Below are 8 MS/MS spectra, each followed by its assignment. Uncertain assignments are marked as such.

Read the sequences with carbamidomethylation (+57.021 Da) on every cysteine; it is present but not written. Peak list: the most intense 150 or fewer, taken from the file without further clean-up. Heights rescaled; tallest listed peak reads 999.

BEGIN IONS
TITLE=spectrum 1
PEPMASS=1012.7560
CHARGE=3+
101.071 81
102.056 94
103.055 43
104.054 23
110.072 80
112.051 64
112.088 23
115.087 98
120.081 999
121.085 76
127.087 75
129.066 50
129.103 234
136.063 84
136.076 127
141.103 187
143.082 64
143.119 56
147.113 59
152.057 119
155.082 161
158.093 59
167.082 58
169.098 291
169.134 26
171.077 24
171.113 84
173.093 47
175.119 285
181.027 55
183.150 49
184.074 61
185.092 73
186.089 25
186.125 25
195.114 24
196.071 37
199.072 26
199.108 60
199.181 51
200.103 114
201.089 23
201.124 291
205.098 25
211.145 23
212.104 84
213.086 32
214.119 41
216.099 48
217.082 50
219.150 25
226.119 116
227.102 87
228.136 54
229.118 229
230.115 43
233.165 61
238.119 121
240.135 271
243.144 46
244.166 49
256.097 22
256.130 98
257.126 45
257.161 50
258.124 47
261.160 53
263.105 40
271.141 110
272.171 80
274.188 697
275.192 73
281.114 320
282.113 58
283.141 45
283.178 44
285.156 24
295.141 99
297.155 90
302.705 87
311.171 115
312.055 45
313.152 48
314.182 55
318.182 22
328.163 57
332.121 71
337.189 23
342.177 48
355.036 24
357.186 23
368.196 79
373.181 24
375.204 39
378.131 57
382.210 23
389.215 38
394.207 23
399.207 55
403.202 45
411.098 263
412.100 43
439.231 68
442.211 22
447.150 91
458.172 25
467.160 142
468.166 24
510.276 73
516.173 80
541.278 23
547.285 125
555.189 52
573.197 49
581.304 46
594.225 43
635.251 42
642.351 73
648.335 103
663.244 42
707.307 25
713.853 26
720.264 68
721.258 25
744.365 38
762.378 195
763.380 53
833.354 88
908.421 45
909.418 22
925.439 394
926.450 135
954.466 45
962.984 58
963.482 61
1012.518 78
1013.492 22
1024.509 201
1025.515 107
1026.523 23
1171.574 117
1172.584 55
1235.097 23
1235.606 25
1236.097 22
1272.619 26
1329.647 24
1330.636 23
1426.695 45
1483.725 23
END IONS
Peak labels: 175.119 = y1; 274.188 = y2; 389.215 = y3; 195.114 = y3^2; 547.285 = y5; 648.335 = y6; 762.378 = y7; 925.439 = y8; 1024.509 = y9; 1171.574 = y10; 1272.619 = y11; 1329.647 = y12; 1426.695 = y13; 713.853 = y13^2; 1483.725 = y14; 312.055 = b3; 158.093 = y1-NH3; 257.161 = y2-NH3; 744.365 = y7-H2O; 373.181 = y7-NH3^2; 908.421 = y8-NH3; 212.104 = internal-GPG; 226.119 = internal-AGP; 230.115 = internal-TAG; 238.119 = internal-PGT-H2O; 256.130 = internal-PGT; 283.141 = internal-AGPG; 313.152 = internal-GPGT; 378.131 = internal-FDD; 102.056 = imm. E; 112.088 = imm. R-NH3; 120.081 = imm. F; 136.076 = imm. Y; 121.085 = imm. F 13C; 275.192 = y2 13C; 763.380 = y7 13C; 909.418 = y8-NH3 13C; 926.450 = y8 13C; 1025.515 = y9 13C; 1026.523 = y9 13C2; 1172.584 = y10 13C
Candidates:
* GSS(+79.97)FDDFLSEDTTAGPGTFVYNTGTDVR [30%]
* GS(+79.97)SFDDFLSEDTTAGPGTFVYNTGTDVR [25%]
* GSSFDDFLS(+79.97)EDTTAGPGTFVYNTGTDVR [15%]
* GSSFDDFLSEDTT(+79.97)AGPGTFVYNTGTDVR [5%]
Localization is not certain.

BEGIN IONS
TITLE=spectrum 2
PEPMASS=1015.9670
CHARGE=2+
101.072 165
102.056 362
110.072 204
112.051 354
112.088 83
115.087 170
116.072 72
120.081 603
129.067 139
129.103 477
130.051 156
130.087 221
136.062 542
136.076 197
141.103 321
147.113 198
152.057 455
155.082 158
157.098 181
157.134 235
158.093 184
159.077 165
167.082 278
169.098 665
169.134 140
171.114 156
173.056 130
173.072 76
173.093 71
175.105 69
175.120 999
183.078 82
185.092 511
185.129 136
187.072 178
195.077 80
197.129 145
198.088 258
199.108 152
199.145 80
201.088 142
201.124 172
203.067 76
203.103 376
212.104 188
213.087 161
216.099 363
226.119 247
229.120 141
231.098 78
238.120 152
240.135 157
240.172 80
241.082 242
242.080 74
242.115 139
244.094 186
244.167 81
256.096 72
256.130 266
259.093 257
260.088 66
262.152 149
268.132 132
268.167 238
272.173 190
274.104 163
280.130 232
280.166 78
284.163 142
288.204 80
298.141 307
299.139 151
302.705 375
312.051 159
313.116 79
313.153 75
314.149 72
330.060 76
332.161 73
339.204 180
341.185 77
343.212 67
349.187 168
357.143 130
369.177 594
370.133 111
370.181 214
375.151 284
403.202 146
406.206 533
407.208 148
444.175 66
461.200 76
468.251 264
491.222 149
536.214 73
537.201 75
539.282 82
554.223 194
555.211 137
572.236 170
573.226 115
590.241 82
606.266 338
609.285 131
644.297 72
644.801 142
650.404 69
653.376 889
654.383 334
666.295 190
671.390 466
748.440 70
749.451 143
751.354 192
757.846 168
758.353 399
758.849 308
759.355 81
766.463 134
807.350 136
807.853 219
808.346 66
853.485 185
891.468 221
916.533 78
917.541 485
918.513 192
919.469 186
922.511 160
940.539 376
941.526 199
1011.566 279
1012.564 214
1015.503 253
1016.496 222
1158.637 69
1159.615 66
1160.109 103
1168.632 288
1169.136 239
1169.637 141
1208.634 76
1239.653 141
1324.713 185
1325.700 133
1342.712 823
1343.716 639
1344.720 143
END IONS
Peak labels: 175.120 = y1; 288.204 = y2; 751.354 = y6; 203.103 = b2; 375.151 = b4; 590.241 = b6; 158.093 = y1-NH3; 653.376 = y6-H3PO4; 766.463 = y7-H3PO4; 853.485 = y8-H3PO4; 940.539 = y9-H3PO4; 1011.566 = y10-H3PO4; 1158.637 = y11-H3PO4; 1342.712 = y13-H3PO4; 185.092 = b2-H2O; 242.115 = b3-H2O; 357.143 = b4-H2O; 444.175 = b5-H2O; 572.236 = b6-H2O; 573.226 = b6-NH3; 175.105 = a2; 260.088 = internal-GDS; 274.104 = internal-TGD; 313.153 = internal-SQP; 314.149 = internal-PSF-H2O; 332.161 = internal-PSF; 101.072 = imm. Q; 112.088 = imm. R-NH3; 120.081 = imm. F; 654.383 = y6-H3PO4 13C; 1012.564 = y10-H3PO4 13C; 1343.716 = y13-H3PO4 13C; 1344.720 = y13-H3PO4 13C2
Candidates:
* TTGDSQPSFASSLPAS(+79.97)QLR picked at isotope +1 [70%]
* TTGDSQPSFASS(+79.97)LPASQLR picked at isotope +1 [10%]
Localization is not certain.

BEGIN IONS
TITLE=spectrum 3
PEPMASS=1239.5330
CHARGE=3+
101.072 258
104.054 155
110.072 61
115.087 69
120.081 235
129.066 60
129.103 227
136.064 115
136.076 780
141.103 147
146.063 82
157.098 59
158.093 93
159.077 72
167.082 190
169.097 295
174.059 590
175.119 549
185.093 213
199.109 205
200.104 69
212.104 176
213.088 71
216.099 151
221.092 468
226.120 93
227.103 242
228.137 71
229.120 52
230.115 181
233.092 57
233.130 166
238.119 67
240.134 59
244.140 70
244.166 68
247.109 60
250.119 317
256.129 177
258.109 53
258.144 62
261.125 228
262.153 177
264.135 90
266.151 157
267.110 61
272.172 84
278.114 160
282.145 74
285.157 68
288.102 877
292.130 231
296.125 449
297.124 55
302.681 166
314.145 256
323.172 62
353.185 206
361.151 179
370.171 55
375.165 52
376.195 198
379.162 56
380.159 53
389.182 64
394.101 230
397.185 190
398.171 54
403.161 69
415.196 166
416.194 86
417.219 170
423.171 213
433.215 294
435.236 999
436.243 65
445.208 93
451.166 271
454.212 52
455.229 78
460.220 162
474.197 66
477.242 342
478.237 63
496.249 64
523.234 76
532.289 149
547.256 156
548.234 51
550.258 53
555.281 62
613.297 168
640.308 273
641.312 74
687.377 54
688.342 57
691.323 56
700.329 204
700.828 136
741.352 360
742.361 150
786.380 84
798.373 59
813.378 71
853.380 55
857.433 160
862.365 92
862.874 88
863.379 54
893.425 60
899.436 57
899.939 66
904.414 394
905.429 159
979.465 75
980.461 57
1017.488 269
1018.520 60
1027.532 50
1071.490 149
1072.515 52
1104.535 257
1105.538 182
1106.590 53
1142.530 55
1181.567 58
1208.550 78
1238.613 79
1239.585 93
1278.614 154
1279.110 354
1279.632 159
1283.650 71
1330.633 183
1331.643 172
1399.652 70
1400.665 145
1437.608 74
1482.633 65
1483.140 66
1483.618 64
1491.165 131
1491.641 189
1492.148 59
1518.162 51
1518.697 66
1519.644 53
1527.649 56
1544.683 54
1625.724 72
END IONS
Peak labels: 175.119 = y1; 262.153 = y2; 376.195 = y3; 477.242 = y4; 640.308 = y5; 741.352 = y6; 904.414 = y7; 1017.488 = y8; 1104.535 = y9; 1330.633 = y11; 862.365 = y14^2; 314.145 = b3; 415.196 = b4; 244.140 = y2-H2O; 460.220 = y4-NH3; 230.115 = y4-H2O^2; 1399.652 = y12-H3PO4; 700.329 = y12-H3PO4^2; 1625.724 = y14-H3PO4; 813.378 = y14-H3PO4^2; 297.124 = b3-NH3; 397.185 = b4-H2O; 398.171 = b4-NH3; 893.425 = b9-NH3; 158.093 = a2; 285.157 = internal-GQV; 361.151 = internal-YTN-H2O; 370.171 = internal-TPNG; 379.162 = internal-YTN; 394.101 = internal-PES(+79.97); 416.194 = internal-MING; 496.249 = internal-PNGQV; 101.072 = imm. Q; 104.054 = imm. M; 120.081 = imm. F; 136.076 = imm. Y; 641.312 = y5 13C; 700.828 = y12-H3PO4^2 13C; 742.361 = y6 13C; 862.874 = y14^2 13C; 863.379 = y14^2 13C2; 1105.538 = y9 13C; 1331.643 = y11 13C; 1400.665 = y12-H3PO4 13C
Candidates:
* NAQTPNGQVFGNSMMINGMPES(+79.97)PESLYTYTNSR picked at isotope +1 [40%]
* NAQTPN(+0.98)GQVFGNSMMINGMPES(+79.97)PESLYTYTNSR [25%]
* NAQTPNGQVFGNSMMIN(+0.98)GMPES(+79.97)PESLYTYTNSR [20%]
Deamidation and a 13C precursor both add about 1 Da.

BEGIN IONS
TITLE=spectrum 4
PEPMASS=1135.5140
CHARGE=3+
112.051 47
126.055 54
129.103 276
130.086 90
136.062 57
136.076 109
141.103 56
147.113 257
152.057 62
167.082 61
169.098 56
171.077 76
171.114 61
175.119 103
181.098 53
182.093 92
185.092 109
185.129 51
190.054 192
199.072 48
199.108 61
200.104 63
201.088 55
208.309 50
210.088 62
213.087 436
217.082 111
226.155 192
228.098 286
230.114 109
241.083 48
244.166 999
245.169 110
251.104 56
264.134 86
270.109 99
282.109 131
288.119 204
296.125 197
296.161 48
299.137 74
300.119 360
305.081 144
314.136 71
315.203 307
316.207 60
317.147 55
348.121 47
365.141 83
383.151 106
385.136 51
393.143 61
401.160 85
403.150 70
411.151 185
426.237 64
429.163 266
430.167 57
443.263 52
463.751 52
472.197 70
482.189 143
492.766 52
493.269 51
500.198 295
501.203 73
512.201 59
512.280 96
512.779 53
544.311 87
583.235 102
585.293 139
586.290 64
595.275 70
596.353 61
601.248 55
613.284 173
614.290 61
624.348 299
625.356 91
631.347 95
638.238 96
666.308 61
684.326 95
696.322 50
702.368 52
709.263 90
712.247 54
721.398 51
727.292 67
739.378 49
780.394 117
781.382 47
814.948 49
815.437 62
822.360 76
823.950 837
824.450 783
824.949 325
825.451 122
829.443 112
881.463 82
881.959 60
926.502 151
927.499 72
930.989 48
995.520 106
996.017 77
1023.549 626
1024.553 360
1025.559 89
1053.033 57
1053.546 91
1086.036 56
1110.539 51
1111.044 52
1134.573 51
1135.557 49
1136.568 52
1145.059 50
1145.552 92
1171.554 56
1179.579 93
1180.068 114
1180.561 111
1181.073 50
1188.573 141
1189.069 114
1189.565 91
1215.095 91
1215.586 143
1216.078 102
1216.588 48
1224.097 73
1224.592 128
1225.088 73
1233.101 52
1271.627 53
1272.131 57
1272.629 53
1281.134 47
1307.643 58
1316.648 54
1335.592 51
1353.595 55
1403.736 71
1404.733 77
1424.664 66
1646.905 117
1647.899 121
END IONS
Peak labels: 147.113 = y1; 244.166 = y2; 315.203 = y3; 443.263 = y4; 544.311 = y5; 631.347 = y6; 829.443 = y8; 926.502 = y9; 463.751 = y9^2; 1023.549 = y10; 512.280 = y10^2; 1646.905 = y15; 823.950 = y15^2; 881.463 = y16^2; 930.989 = y17^2; 995.520 = y18^2; 1053.033 = y19^2; 1110.539 = y20^2; 129.103 = y1-H2O; 130.086 = y1-NH3; 226.155 = y2-H2O; 426.237 = y4-NH3; 814.948 = y15-H2O^2; 815.437 = y15-NH3^2; 1145.059 = y21-H2O^2; 1145.552 = y21-NH3^2; 1188.573 = y22-H3PO4^2; 1224.097 = y23-H3PO4^2; 228.098 = b3-H2O; 727.292 = b8-H2O; 270.109 = internal-SEA-H2O; 282.109 = internal-PDS-H2O; 288.119 = internal-SEA; 296.125 = internal-TPD-H2O; 296.161 = internal-PPT; 299.137 = internal-STQ-H2O; 300.119 = internal-PDS; 314.136 = internal-TPD; 317.147 = internal-STQ; 403.150 = internal-DSEA; 429.163 = internal-PDSE; 500.198 = internal-PDSEA; 613.284 = internal-PDSEAL; 624.348 = internal-PLRQE; 721.398 = internal-PLRQEP; 245.169 = y2 13C; 316.207 = y3 13C; 430.167 = internal-PDSE 13C; 501.203 = internal-PDSEA 13C; 512.779 = y10^2 13C; 614.290 = internal-PDSEAL 13C; 625.356 = internal-PLRQE 13C; 824.450 = y15^2 13C; 824.949 = y15^2 13C2; 825.451 = y15^2 13C3; 881.959 = y16^2 13C; 927.499 = y9 13C; 996.017 = y18^2 13C; 1024.553 = y10 13C; 1025.559 = y10 13C2; 1111.044 = y20^2 13C; 1189.069 = y22-H3PO4^2 13C; 1189.565 = y22-H3PO4^2 13C2; 1224.592 = y23-H3PO4^2 13C; 1225.088 = y23-H3PO4^2 13C2; 1647.899 = y15 13C
Candidates:
* GSTPDSEALAS(+79.97)SDDEVDPLRQEPPPTSTQAPK picked at isotope +2 [45%]
* GSTPDSEALASS(+79.97)DDEVDPLRQEPPPTSTQAPK picked at isotope +2 [30%]
* GST(+79.97)PDSEALASSDDEVDPLRQEPPPTSTQAPK picked at isotope +2 [10%]
* GSTPDS(+79.97)EALASSDDEVDPLRQEPPPTSTQAPK picked at isotope +2 [5%]
Localization is not certain.

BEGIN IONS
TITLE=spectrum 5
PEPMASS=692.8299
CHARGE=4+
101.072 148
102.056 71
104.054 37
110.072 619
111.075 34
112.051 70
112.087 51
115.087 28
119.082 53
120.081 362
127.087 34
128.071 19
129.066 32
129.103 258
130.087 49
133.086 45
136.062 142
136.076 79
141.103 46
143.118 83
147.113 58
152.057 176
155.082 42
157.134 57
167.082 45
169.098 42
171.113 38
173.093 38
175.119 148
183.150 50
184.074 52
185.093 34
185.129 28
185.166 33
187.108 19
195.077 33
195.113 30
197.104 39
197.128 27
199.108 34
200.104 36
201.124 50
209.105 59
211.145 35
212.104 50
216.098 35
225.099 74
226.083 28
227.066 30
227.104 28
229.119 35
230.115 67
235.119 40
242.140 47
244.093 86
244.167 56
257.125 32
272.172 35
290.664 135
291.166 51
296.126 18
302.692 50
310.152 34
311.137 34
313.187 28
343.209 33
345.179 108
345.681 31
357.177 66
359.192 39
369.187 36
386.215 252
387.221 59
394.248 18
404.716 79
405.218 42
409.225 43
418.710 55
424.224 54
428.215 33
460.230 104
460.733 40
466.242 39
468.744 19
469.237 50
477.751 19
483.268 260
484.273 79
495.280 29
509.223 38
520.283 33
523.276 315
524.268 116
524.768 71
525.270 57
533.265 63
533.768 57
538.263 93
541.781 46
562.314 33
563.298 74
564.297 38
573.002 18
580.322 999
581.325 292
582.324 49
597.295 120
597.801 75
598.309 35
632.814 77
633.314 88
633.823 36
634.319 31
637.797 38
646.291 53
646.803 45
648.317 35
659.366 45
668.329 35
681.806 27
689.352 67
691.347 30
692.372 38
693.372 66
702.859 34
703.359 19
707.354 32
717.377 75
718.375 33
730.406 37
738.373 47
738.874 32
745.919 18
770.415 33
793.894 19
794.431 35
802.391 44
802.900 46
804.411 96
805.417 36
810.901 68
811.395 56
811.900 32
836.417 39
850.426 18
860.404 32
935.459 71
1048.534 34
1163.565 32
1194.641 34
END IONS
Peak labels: 175.119 = y1; 483.268 = y4; 242.140 = y4^2; 580.322 = y5; 290.664 = y5^2; 717.377 = y6; 359.192 = y6^2; 804.411 = y7; 935.459 = y8; 1048.534 = y9; 1163.565 = y10; 702.859 = y12^2; 738.373 = y13^2; 802.391 = y14^2; 230.115 = b2; 386.215 = b3; 523.276 = b4; 646.291 = b10^2; 681.806 = b11^2; 466.242 = y4-NH3; 563.298 = y5-NH3; 637.797 = y11-NH3^2; 793.894 = y14-NH3^2; 212.104 = b2-H2O; 369.187 = b3-NH3; 689.352 = b6-H3PO4; 345.179 = b6-H3PO4^2; 836.417 = b7-H3PO4; 418.710 = b7-H3PO4^2; 469.237 = b8-H3PO4^2; 509.223 = b8-H2O^2; 533.265 = b9-H3PO4^2; 597.295 = b10-H3PO4^2; 632.814 = b11-H3PO4^2; 810.901 = b14-H3PO4^2; 495.280 = a4; 157.134 = internal-AI-CO; 185.129 = internal-AI; 195.113 = internal-PP; 197.104 = internal-SH-CO; 200.104 = internal-QA; 201.124 = internal-DL-CO; 216.098 = internal-QD-CO; 225.099 = internal-SH; 229.119 = internal-DL; 235.119 = internal-HP; 244.093 = internal-QD; 257.125 = internal-QQ; 313.187 = internal-QAI; 357.177 = internal-IQD; 428.215 = internal-AIQD; 101.072 = imm. Q; 104.054 = imm. M; 110.072 = imm. H; 112.087 = imm. R-NH3; 120.081 = imm. F; 111.075 = imm. H 13C; 291.166 = y5^2 13C; 345.681 = b6-H3PO4^2 13C; 387.221 = b3 13C; 484.273 = y4 13C; 533.768 = b9-H3PO4^2 13C; 564.297 = y5-NH3 13C; 581.325 = y5 13C; 582.324 = y5 13C2; 597.801 = b10-H3PO4^2 13C; 633.314 = b11-H3PO4^2 13C; 703.359 = y12^2 13C; 718.375 = y6 13C; 738.874 = y13^2 13C; 802.900 = y14^2 13C; 805.417 = y7 13C
Candidates:
* TQRHPS(+79.97)FTQQAIQDLMSHPPPNR picked at isotope +2 [95%]
* TQRHPSFT(+79.97)QQAIQDLMSHPPPNR picked at isotope +2 [5%]
Localization is not certain.

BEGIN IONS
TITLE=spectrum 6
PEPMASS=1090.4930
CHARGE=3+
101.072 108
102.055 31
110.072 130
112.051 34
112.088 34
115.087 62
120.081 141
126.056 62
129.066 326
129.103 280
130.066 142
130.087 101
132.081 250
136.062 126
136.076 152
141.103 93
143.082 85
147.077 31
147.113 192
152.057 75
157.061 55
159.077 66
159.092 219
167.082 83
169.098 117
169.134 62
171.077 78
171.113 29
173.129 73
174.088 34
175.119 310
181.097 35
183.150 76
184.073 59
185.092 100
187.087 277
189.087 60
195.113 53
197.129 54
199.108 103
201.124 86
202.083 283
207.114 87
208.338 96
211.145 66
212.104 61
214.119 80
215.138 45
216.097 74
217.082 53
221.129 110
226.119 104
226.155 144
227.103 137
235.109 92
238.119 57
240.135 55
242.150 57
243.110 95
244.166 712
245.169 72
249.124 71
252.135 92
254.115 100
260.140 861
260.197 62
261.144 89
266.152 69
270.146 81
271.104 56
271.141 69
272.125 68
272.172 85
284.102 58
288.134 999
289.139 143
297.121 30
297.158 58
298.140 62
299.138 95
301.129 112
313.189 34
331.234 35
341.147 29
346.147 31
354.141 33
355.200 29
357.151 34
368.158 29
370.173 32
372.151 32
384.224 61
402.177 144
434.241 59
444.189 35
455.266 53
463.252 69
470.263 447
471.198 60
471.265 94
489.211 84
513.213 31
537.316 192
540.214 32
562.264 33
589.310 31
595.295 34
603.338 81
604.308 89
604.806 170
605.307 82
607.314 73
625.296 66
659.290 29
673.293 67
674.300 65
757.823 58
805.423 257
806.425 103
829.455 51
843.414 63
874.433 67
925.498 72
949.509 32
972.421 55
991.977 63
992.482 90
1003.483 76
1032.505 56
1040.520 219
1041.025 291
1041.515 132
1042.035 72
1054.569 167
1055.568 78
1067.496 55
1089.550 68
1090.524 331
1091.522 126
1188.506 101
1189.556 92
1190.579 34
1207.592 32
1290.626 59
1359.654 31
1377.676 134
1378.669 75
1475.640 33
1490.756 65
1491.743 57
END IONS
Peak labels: 147.113 = y1; 244.166 = y2; 470.263 = y4; 607.314 = y5; 805.423 = y7; 972.421 = y8; 1188.506 = y10; 1475.640 = y13; 288.134 = b2; 402.177 = b3; 489.211 = b4; 129.103 = y1-H2O; 130.087 = y1-NH3; 226.155 = y2-H2O; 355.200 = y3-H2O; 589.310 = y5-H2O; 874.433 = y8-H3PO4; 1003.483 = y9-H3PO4; 595.295 = y11-H3PO4^2; 1290.626 = y12-H3PO4; 1377.676 = y13-H3PO4; 1490.756 = y14-H3PO4; 471.198 = b4-H2O; 260.140 = a2; 357.151 = internal-NQN; 562.264 = internal-PTHPE; 101.072 = imm. Q; 102.055 = imm. E; 110.072 = imm. H; 159.092 = imm. W; 245.169 = y2 13C; 261.144 = a2 13C; 289.139 = b2 13C; 471.265 = y4 13C; 806.425 = y7 13C; 1378.669 = y13-H3PO4 13C
Candidates:
* TWNSSTGSNQNTSTTLLSTVSES(+79.97)PTHPEPK picked at isotope +1 [80%]

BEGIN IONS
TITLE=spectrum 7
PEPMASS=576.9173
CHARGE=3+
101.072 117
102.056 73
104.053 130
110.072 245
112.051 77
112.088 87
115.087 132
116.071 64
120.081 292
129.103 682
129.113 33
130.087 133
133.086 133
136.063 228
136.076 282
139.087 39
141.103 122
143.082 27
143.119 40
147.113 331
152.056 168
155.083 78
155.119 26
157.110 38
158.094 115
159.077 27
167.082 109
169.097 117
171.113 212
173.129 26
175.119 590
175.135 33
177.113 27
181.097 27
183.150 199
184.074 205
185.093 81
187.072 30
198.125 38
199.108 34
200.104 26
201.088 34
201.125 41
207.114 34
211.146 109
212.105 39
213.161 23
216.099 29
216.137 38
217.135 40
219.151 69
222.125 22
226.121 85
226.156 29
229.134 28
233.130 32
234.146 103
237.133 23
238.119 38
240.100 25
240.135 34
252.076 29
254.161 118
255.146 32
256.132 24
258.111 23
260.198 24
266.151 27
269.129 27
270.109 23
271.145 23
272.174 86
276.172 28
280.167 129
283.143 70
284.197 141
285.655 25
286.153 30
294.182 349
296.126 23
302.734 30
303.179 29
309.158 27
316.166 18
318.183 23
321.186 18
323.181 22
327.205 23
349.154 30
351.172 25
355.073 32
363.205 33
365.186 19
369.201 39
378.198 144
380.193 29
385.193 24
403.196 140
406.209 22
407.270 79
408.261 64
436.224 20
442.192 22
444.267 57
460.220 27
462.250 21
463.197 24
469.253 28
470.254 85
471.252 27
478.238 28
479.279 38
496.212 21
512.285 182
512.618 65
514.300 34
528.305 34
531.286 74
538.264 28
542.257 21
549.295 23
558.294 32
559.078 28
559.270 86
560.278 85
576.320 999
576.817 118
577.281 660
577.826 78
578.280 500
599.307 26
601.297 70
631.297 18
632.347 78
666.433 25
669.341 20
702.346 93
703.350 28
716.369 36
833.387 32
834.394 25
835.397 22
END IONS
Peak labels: 175.119 = y1; 369.201 = y3; 470.254 = y4; 601.297 = y5; 702.346 = y6; 833.387 = y7; 463.197 = y12^3; 254.161 = b2; 157.110 = y1-H2O; 158.094 = y1-NH3; 669.341 = b7-H3PO4; 631.297 = b12-H3PO4^2; 129.113 = a1; 101.072 = imm. Q; 104.053 = imm. M; 110.072 = imm. H; 112.088 = imm. R-NH3; 703.350 = y6 13C; 834.394 = y7 13C; 835.397 = y7 13C2
Candidates:
* RPSTSAS(+79.97)QMTMTGHR picked at isotope +1 [20%]
* RPSTS(+79.97)ASQMTMTGHR picked at isotope +1 [20%]
* RPS(+79.97)TSASQMTMTGHR picked at isotope +1 [15%]
* RPST(+79.97)SASQMTMTGHR picked at isotope +1 [10%]
Localization is not certain.

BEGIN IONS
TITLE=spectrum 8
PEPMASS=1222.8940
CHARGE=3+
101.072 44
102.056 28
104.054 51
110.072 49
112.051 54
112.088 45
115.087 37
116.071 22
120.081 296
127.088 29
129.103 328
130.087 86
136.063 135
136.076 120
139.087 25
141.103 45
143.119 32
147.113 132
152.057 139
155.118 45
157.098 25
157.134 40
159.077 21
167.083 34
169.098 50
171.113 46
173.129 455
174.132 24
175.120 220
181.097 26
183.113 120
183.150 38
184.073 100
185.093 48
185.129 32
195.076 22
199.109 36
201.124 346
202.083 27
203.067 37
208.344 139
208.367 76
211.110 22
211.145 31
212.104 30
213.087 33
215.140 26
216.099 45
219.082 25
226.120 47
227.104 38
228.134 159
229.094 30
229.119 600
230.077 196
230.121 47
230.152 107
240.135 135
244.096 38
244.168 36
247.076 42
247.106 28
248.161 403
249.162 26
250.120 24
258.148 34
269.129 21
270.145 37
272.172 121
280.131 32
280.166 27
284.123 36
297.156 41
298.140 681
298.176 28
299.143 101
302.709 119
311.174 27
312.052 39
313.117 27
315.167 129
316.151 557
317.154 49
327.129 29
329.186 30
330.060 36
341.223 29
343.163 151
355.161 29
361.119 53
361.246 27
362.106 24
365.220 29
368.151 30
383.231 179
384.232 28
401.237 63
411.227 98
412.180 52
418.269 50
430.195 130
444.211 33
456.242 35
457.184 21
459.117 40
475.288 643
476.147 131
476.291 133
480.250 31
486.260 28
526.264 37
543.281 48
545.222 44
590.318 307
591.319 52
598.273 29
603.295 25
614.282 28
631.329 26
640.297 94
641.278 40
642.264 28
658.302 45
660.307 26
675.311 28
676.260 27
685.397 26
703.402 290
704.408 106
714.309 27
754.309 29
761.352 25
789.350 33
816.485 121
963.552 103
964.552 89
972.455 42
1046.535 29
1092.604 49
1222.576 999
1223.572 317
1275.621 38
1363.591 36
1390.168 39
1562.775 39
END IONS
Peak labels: 147.113 = y1; 248.161 = y2; 361.246 = y3; 418.269 = y4; 475.288 = y5; 590.318 = y6; 703.402 = y7; 816.485 = y8; 963.552 = y9; 1092.604 = y10; 229.119 = b2; 316.151 = b3; 543.281 = b5; 658.302 = b6; 789.350 = b7; 129.103 = y1-H2O; 130.087 = y1-NH3; 230.152 = y2-H2O; 116.071 = y2-NH3^2; 401.237 = y4-NH3; 685.397 = y7-H2O; 1275.621 = y25-H3PO4^2; 211.110 = b2-H2O; 298.140 = b3-H2O; 411.227 = b4-H2O; 640.297 = b6-H2O; 641.278 = b6-NH3; 201.124 = a2; 761.352 = a7; 143.119 = internal-LG-CO; 171.113 = internal-LG; 202.083 = internal-ND-CO; 203.067 = internal-DS; 215.140 = internal-IT; 216.099 = internal-NT; 219.082 = internal-DM-CO; 228.134 = internal-IN; 229.094 = internal-NN; 230.077 = internal-ND; 240.135 = internal-LGS-H2O; 247.076 = internal-DM; 258.148 = internal-LGS; 297.156 = internal-SIN-H2O; 315.167 = internal-SIN; 343.163 = internal-IND; 361.119 = internal-NDM; 430.195 = internal-DSIN; 476.147 = internal-NDMD; 102.056 = imm. E; 104.054 = imm. M; 120.081 = imm. F; 230.121 = b2 13C; 249.162 = y2 13C; 299.143 = b3-H2O 13C; 317.154 = b3 13C; 476.291 = y5 13C; 591.319 = y6 13C; 704.408 = y7 13C; 964.552 = y9 13C
Candidates:
* LDSINDMDLGSIEGNTSKDANNS(+79.97)TEFILDGGITK picked at isotope +2 [35%]
* LDSINDMDLGSIEGNTSKDANNST(+79.97)EFILDGGITK picked at isotope +2 [15%]
* LDSINDMDLGS(+79.97)IEGNTSKDANNSTEFILDGGITK picked at isotope +2 [15%]
* LDSINDMDLGSIEGNTS(+79.97)KDANNSTEFILDGGITK picked at isotope +2 [10%]
Localization is not certain.

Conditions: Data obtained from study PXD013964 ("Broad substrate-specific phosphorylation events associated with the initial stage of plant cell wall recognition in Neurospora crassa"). Organism: Neurospora crassa. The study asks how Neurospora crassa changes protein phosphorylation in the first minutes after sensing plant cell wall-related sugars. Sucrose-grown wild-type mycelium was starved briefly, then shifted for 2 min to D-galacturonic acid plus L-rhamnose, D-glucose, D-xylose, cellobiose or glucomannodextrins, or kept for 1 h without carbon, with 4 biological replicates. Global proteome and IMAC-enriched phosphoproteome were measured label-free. Enzyme used for proteolysis: trypsin. Mass spectrometer used: Q Exactive.